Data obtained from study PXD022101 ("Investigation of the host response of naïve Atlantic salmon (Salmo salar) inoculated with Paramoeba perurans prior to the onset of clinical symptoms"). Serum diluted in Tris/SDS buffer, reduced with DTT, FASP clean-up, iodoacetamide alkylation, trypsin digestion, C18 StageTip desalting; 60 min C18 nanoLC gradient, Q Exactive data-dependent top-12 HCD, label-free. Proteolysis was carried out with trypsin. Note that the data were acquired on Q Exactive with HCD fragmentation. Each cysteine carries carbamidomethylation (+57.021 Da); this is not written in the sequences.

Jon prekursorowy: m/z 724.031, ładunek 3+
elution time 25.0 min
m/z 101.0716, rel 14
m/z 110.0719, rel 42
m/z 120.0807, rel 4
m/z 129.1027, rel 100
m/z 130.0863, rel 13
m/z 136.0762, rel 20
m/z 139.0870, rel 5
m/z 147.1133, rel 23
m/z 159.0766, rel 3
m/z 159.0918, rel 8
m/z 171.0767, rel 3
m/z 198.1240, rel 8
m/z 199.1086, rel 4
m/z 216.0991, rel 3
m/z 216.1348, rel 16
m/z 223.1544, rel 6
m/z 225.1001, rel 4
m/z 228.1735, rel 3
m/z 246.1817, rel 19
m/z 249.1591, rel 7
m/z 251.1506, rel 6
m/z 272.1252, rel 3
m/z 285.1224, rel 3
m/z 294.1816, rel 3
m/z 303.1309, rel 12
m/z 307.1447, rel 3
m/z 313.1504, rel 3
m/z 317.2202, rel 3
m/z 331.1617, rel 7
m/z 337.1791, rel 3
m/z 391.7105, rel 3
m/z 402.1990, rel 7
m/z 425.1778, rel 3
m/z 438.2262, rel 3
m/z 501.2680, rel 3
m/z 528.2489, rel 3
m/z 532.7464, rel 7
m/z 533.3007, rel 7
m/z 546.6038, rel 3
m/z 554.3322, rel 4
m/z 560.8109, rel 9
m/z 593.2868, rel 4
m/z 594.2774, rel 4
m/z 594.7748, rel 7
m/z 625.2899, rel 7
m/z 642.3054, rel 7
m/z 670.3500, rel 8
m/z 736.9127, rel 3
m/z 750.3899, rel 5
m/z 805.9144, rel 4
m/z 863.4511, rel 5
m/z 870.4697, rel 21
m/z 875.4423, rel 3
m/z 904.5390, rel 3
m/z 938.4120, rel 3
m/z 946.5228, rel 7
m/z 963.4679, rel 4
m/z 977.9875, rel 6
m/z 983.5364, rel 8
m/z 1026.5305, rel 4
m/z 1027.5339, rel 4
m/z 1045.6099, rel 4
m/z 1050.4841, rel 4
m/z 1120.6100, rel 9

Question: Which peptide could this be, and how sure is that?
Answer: SKDNSQNYIHISIHSAEVK [99%]

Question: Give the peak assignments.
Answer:
y1-18: 129.10
immonium H: 110.07
y1: 147.11
y8: 870.47
immonium Y: 136.08
y2: 246.18
b2: 216.13
immonium Q: 101.07
y1-17: 130.09
y10(2+): 560.81
y10: 1120.61
b2-18: 198.12
y6: 670.35
b3: 331.16
b11-17(2+): 642.31
int(IH): 251.15
y17(2+): 977.99
int(IH-28): 223.15
y15(2+): 863.45
b10(2+): 594.28
int(HS): 225.10
b2-17: 199.11
b9: 1050.48
b3-18: 313.15
int(SA): 159.08
int(HSAE): 425.18
int(SQ): 216.10

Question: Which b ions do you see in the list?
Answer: b2, b3, b9 and b10.

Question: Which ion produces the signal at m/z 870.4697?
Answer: m/z 870.4697: y8, the last 8 residues (SIHSAEVK), charge 1+.

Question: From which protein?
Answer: Complement C3 isoform X1 (LOC106564830, A0A1S3L7F1), residues 446 to 464.

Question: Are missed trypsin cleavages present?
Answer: It contains 1, located after K2.